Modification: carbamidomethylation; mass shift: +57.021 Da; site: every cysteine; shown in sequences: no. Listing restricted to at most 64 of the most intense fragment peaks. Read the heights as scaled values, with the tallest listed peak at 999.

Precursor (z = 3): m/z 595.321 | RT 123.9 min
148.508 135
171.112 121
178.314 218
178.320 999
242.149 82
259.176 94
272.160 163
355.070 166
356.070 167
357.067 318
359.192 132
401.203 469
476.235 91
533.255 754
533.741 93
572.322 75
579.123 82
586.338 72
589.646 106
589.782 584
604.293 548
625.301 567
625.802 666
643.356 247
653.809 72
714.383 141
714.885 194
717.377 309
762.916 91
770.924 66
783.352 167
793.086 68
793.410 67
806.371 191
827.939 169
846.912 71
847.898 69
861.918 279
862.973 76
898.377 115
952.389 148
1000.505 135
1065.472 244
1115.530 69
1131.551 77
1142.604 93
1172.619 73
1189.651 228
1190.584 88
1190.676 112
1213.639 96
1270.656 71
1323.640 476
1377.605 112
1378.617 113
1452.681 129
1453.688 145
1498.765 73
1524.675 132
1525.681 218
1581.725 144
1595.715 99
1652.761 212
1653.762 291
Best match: WGIPTADVVAWGLDRK (probable)
Modified residues: none
Calculated monoisotopic mass: 1782.9417 Da
Neutral mass: 1782.941 Da
Annotation:
c_5 572.32
prec-NH3³⁺ 589.65
c_6 643.36
y_13²⁺ 714.38
y_13²⁺ M+1 714.89
z_14²⁺ 762.92
y_14²⁺ 770.92
c_15²⁺ 827.94
z_10 1142.60
c_11 1213.64
c_12 1270.66
c_14 1498.77
Further peaks fit a co-eluting peptide: AVAFMMDDALLAGEEAK (3+), giving b_2 171.11, b_3 242.15, y_4 476.24, y_5 533.26, y_6 604.29, y_7 717.38, b_9 952.39, b_10 1065.47, y_11 1131.55

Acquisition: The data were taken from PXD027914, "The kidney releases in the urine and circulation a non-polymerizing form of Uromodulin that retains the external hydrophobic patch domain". The sample: organism: Homo sapiens; method: Orbitrap Fusion Lumos, trypsin digest, EThcD. The digestion used trypsin. The fragments were produced by EThcD.